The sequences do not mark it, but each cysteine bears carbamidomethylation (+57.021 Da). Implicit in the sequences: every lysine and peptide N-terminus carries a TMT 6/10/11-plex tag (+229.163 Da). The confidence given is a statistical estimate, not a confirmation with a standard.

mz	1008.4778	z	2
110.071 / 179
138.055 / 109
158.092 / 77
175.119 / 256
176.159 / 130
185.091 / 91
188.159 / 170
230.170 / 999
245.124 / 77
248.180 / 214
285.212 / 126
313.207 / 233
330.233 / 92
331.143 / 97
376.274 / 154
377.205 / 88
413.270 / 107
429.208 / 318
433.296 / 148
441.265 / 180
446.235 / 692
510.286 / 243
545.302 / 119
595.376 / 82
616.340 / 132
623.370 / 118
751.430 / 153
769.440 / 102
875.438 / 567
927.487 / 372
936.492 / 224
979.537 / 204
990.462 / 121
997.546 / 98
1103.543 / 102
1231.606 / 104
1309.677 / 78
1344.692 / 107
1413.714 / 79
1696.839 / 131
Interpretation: M[Oxidation]QS[Phospho]LQLDCVAVPSSR, very high
Modifications: oxidation on M1 and phosphorylation on S3
Theoretical neutral mass: 2014.9420 Da
Share of listed intensity explained: 54%
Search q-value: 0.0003
From protein: Receptor-interacting serine/threonine-protein kinase 1 (RIPK1, Q13546)
Species: Homo sapiens
Order not fixed by the main ion series: Q2-S3, C8-V9, P12-S14
Fragment matches:
- y1-NH3, 158.09
- y1, 175.12
- tag ion, 230.17
- y2-NH3, 245.12
- internal CVA, 331.14
- b1, 377.21
- y4-NH3, 429.21
- b2-CH4SO, 441.27
- y4, 446.24
- y5, 545.30
- y6, 616.34
- y8, 875.44
- y9, 990.46
- y10, 1103.54
- y11, 1231.61
- y12, 1344.69
- y13-H3PO4, 1413.71

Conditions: The sample is from Homo sapiens. The protease here was trypsin. The mass spectrometer used for acquisition was Q Exactive.